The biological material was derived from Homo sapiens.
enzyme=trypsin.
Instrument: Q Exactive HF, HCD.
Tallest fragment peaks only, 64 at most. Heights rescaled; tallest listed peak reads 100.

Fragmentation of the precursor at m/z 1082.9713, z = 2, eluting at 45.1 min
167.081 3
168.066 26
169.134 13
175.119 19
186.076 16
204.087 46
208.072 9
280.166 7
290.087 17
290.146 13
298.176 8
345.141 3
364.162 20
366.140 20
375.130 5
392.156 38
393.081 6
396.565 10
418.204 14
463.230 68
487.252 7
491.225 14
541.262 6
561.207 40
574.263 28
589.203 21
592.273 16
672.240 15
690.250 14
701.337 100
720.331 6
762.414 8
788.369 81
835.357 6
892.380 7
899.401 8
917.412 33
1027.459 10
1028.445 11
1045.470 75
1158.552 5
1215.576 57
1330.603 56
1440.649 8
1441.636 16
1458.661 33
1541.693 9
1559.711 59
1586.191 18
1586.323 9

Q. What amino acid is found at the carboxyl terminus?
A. R = arginine.

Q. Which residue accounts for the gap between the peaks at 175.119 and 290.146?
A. The spacing of 115.027 matches aspartate (D), whose residue mass is 115.027.

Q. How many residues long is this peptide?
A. It contains 18 residues.

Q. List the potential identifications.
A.
1) QNS(ph)PVTQDGIQESPWQDR | 0.99

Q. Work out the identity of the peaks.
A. {"175.119": "y1", "280.166": "internal PVT-18", "290.146": "y2", "298.176": "internal PVT", "345.141": "internal TQD", "393.081": "b3-17", "418.204": "y3", "541.262": "internal PVTQD", "589.203": "b5-17", "690.250": "b6-17", "701.337": "y5", "788.369": "y6", "899.401": "y7-18", "917.412": "y7", "1027.459": "y8-18", "1028.445": "y8-17", "1045.470": "y8", "1158.552": "y9", "1215.576": "y10", "1330.603": "y11", "1440.649": "y12-18", "1441.636": "y12-17", "1458.661": "y12", "1541.693": "y13-18", "1559.711": "y13"}

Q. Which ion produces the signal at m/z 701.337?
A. The ion at m/z 701.337 is y5, corresponding to the last 5 residues (PWQDR), charge 1+.

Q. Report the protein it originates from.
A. Breast cancer anti-estrogen resistance protein 3 (BCAR3, O75815), residues 81 to 98.

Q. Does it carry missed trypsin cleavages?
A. None were missed.